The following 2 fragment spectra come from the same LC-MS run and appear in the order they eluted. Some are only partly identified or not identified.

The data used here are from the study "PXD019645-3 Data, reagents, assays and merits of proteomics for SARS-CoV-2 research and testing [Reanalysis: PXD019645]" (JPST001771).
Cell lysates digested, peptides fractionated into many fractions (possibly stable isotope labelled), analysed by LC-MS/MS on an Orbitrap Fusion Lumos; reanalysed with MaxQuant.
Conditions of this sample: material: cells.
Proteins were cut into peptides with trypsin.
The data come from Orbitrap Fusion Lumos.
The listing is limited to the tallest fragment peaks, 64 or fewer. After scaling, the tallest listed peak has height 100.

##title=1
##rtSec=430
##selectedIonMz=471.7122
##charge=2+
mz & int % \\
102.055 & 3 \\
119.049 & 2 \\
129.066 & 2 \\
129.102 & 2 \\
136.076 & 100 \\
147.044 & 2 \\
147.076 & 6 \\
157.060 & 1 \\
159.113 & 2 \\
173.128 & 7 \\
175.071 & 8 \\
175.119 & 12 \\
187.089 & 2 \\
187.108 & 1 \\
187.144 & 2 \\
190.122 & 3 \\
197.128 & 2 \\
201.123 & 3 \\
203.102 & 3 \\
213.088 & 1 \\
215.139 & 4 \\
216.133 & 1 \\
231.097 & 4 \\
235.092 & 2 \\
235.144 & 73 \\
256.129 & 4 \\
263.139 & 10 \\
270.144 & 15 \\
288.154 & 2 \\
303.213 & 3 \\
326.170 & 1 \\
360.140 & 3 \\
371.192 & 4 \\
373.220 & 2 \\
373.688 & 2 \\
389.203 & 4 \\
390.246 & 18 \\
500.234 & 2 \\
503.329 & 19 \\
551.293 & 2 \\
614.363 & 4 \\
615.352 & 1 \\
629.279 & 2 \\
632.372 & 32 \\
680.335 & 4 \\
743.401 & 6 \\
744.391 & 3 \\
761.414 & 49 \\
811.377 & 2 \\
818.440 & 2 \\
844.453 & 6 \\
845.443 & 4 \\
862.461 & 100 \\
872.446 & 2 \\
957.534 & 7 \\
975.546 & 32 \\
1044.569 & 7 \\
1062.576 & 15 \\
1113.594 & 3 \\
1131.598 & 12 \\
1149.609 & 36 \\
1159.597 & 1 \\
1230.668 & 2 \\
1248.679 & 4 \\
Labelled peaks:
y1	175.119
y5	551.293
y6	680.335
y7	811.377
a2	235.092
immonium E	102.055
First choice: MMEAFASR
Match probability: 60%
Other possibilities: another sequence or form [40%]

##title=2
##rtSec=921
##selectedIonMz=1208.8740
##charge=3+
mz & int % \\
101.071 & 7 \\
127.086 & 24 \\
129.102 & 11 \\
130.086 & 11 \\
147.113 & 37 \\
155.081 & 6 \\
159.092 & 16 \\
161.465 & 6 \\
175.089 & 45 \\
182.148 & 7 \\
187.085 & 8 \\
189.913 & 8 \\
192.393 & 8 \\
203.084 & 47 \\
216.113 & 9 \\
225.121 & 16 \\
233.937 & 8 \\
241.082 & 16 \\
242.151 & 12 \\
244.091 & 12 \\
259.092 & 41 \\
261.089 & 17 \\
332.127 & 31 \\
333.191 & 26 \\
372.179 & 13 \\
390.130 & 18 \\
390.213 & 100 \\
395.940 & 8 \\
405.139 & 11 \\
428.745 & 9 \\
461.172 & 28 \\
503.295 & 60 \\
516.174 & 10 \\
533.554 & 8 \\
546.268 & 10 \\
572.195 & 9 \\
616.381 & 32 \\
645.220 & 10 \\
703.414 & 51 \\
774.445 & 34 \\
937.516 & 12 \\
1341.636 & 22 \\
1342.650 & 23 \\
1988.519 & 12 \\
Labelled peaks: none
First choice: no confident match